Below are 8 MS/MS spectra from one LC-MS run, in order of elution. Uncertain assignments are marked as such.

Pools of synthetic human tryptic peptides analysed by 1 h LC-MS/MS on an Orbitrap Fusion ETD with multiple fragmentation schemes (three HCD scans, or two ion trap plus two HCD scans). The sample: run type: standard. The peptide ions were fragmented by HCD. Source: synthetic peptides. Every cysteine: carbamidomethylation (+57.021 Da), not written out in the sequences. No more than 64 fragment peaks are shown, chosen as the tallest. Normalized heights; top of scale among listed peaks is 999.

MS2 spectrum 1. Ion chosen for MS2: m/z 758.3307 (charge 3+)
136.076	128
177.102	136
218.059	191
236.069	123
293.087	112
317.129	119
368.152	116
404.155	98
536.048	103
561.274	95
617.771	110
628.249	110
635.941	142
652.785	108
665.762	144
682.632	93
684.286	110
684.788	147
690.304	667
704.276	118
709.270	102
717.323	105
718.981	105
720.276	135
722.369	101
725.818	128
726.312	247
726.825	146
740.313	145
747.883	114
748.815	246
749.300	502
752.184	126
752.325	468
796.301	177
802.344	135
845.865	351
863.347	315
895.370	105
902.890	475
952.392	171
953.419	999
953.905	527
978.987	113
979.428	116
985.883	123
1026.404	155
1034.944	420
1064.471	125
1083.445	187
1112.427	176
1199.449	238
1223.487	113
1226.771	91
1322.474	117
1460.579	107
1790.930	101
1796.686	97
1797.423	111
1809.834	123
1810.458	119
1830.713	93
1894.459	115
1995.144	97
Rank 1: GFYTNSQCYSHQRSHSGEK (prob. 90%)
PTMs: only the fixed ones
Labelled peaks:
802.344 y(13)²⁺
845.865 y(14)²⁺
902.890 y(15)²⁺
953.419 y(16)²⁺
635.941 y(16)³⁺
1034.944 y(17)²⁺
177.102 a(2)
752.325 precursor-H2O³⁺
136.076 immonium Y

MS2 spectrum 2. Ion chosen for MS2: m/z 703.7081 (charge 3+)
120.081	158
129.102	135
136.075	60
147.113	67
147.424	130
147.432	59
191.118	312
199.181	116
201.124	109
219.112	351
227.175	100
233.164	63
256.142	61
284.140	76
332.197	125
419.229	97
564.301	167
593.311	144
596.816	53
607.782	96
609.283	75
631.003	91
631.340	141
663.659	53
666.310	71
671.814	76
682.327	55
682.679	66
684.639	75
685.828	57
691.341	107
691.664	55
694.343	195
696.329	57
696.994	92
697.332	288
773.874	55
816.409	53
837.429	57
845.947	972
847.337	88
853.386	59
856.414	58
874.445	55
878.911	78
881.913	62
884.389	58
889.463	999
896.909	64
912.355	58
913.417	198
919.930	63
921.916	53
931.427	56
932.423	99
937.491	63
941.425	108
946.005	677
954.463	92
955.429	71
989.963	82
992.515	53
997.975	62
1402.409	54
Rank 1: AFISPSSLSRHEIIHTGEK (prob. 60%)
Labelled peaks:
147.113 y(1)
845.947 y(15)²⁺
889.463 y(16)²⁺
593.311 y(16)³⁺
946.005 y(17)²⁺
631.003 y(17)³⁺
219.112 b(2)
332.197 b(3)
419.229 b(4)
129.102 y(1)-H2O
837.429 y(15)-NH3²⁺
937.491 y(17)-NH3²⁺
191.118 a(2)
199.181 internal II-CO
201.124 internal IS
227.175 internal II
120.081 immonium F
631.340 y(17)³⁺ isotope

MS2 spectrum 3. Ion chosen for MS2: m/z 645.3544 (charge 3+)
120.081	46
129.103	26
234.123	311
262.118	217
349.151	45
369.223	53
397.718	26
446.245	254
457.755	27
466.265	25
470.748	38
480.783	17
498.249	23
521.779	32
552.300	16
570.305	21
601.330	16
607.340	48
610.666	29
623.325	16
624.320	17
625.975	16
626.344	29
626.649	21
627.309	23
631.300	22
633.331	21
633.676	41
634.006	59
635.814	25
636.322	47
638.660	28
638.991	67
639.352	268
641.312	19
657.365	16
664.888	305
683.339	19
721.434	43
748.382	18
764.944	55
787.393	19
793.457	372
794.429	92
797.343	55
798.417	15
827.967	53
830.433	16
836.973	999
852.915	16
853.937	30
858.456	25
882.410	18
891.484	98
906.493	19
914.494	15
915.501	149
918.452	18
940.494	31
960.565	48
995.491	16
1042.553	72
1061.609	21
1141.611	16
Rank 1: NFSGSIPAVTPPKLPGHSK (prob. 90%)
PTMs: none
Labelled peaks:
960.565 y(9)
480.783 y(9)²⁺
1061.609 y(10)
664.888 y(13)²⁺
721.434 y(14)²⁺
764.944 y(15)²⁺
793.457 y(16)²⁺
836.973 y(17)²⁺
607.340 y(18)³⁺
262.118 b(2)
349.151 b(3)
129.103 y(1)-H2O
827.967 y(17)-H2O²⁺
234.123 a(2)
639.352 precursor-H2O³⁺
466.265 internal PAVTP
120.081 immonium F

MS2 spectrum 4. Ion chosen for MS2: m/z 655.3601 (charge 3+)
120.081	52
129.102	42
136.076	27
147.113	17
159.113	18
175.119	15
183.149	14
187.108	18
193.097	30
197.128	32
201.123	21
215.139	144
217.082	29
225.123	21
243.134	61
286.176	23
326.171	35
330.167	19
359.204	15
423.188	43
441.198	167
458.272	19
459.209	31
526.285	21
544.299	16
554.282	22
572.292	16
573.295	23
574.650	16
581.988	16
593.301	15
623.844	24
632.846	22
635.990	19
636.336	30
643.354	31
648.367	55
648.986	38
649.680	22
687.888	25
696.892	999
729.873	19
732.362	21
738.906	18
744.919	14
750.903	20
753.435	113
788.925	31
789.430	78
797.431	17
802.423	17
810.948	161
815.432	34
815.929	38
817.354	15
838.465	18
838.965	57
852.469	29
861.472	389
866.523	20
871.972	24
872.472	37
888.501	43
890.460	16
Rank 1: EITDLPGMQIVKQGAVHK (prob. 90%)
PTMs: none
Labelled peaks:
147.113 y(1)
866.523 y(8)
648.367 y(12)²⁺
696.892 y(13)²⁺
753.435 y(14)²⁺
810.948 y(15)²⁺
861.472 y(16)²⁺
574.650 y(16)³⁺
243.134 b(2)
459.209 b(4)
572.292 b(5)
129.102 y(1)-H2O
744.919 y(14)-NH3²⁺
852.469 y(16)-H2O²⁺
225.123 b(2)-H2O
326.171 b(3)-H2O
441.198 b(4)-H2O
554.282 b(5)-H2O
215.139 a(2)
544.299 a(5)
649.680 precursor-NH3³⁺
217.082 internal TD
330.167 internal ITD

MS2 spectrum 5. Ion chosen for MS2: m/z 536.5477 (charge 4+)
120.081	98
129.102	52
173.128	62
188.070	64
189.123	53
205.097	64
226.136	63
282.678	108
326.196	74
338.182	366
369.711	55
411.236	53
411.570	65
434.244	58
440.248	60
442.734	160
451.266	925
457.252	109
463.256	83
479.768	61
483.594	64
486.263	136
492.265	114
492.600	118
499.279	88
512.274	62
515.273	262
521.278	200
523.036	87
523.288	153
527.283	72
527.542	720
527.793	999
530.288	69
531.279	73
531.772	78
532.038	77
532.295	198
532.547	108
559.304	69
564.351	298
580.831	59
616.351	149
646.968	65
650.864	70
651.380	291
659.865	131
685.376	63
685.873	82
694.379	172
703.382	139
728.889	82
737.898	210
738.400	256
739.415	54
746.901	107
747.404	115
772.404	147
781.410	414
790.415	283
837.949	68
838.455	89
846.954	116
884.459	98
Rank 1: KPSLHFLHSLASSSSLIYR (prob. 90%)
PTMs: none
Labelled peaks:
338.182 y(2)
451.266 y(3)
226.136 y(3)²⁺
564.351 y(4)
282.678 y(4)²⁺
651.380 y(5)
326.196 y(5)²⁺
369.711 y(6)²⁺
492.265 y(9)²⁺
580.831 b(10)²⁺
616.351 b(11)²⁺
411.236 b(11)³⁺
659.865 b(12)²⁺
440.248 b(12)³⁺
703.382 b(13)²⁺
746.901 b(14)²⁺
790.415 b(15)²⁺
527.283 b(15)³⁺
846.954 b(16)²⁺
434.244 y(3)-NH3
650.864 b(12)-H2O²⁺
694.379 b(13)-H2O²⁺
737.898 b(14)-H2O²⁺
781.410 b(15)-H2O²⁺
837.949 b(16)-H2O²⁺
532.038 precursor-H2O⁴⁺
532.295 precursor-NH3⁴⁺
120.081 immonium F
411.570 b(11)³⁺ isotope
532.547 precursor-NH3⁴⁺ isotope
738.400 b(14)-H2O²⁺ isotope
747.404 b(14)²⁺ isotope
838.455 b(16)-H2O²⁺ isotope

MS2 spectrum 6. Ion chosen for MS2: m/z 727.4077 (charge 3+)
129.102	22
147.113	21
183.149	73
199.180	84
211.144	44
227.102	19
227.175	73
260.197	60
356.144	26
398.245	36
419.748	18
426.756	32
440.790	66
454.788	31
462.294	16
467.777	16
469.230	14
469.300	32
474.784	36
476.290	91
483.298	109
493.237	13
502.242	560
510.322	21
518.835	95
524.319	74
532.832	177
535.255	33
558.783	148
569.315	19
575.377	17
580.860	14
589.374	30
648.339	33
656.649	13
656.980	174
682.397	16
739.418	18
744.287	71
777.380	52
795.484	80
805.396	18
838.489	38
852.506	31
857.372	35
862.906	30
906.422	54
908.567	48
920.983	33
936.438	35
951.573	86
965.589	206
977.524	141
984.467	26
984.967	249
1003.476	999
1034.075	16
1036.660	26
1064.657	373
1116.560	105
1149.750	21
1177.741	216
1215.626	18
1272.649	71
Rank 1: LLLARNNIGVLPEELCDLK (prob. 99%)
PTMs: only the fixed ones
Labelled peaks:
147.113 y(1)
260.197 y(2)
535.255 y(4)
648.339 y(5)
777.380 y(6)
906.422 y(7)
1003.476 y(8)
502.242 y(8)²⁺
1116.560 y(9)
558.783 y(9)²⁺
1215.626 y(10)
1272.649 y(11)
920.983 y(16)²⁺
977.524 y(17)²⁺
1034.075 y(18)²⁺
227.175 b(2)
795.484 b(7)
398.245 b(7)²⁺
908.567 b(8)
454.788 b(8)²⁺
965.589 b(9)
483.298 b(9)²⁺
1064.657 b(10)
532.832 b(10)²⁺
1177.741 b(11)
589.374 b(11)²⁺
129.102 y(1)-H2O
493.237 y(8)-H2O²⁺
474.784 b(9)-NH3²⁺
524.319 b(10)-NH3²⁺
580.860 b(11)-NH3²⁺
199.180 a(2)
1036.660 a(10)
1149.750 a(11)
183.149 internal LP-CO
211.144 internal LP
227.102 internal PE
356.144 internal PEE
469.230 internal LPEE
744.287 internal PEELCD

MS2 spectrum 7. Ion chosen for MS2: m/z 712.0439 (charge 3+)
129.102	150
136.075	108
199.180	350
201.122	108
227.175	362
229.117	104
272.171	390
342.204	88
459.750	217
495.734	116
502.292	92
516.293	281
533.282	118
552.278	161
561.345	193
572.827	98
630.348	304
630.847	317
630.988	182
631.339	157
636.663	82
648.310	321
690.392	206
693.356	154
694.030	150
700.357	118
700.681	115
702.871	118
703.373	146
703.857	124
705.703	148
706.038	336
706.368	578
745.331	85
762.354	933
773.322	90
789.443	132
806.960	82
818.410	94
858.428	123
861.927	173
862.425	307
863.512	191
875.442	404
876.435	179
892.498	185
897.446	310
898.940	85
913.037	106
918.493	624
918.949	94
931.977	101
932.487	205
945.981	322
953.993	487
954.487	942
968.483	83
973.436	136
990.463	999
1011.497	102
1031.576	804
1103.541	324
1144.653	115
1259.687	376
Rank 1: KIYGVEVEIIDINDNFPR (prob. 99%)
PTMs: none
Labelled peaks:
272.171 y(2)
533.282 y(4)
648.310 y(5)
762.354 y(6)
875.442 y(7)
990.463 y(8)
495.734 y(8)²⁺
1103.541 y(9)
552.278 y(9)²⁺
561.345 b(5)
690.392 b(6)
789.443 b(7)
918.493 b(8)
459.750 b(8)²⁺
1031.576 b(9)
516.293 b(9)²⁺
1144.653 b(10)
572.827 b(10)²⁺
1259.687 b(11)
630.348 b(11)²⁺
931.977 b(16)²⁺
745.331 y(6)-NH3
973.436 y(8)-NH3
706.038 precursor-H2O³⁺
706.368 precursor-NH3³⁺
199.180 internal II-CO
201.122 internal VE-CO
227.175 internal II
229.117 internal VE
342.204 internal VEI
136.075 immonium Y
630.847 b(11)²⁺ isotope

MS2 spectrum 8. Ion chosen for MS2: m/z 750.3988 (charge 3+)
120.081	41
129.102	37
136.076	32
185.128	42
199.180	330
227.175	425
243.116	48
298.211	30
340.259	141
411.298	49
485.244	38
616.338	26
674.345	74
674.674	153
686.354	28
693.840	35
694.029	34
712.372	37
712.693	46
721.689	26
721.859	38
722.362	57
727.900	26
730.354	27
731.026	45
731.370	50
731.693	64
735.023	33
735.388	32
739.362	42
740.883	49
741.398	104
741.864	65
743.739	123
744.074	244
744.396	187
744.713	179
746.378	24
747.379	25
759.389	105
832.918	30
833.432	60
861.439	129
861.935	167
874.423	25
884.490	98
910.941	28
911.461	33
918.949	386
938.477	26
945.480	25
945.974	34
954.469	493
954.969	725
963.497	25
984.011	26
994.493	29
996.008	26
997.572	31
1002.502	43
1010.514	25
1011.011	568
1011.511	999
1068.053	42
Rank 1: NLLSVGHQSLHRDTFHFLK (prob. 60%)
Labelled peaks:
833.432 y(13)²⁺
861.935 y(14)²⁺
911.461 y(15)²⁺
129.102 y(1)-H2O
945.974 y(16)-H2O²⁺
744.396 precursor-H2O³⁺
744.713 precursor-NH3³⁺
120.081 immonium F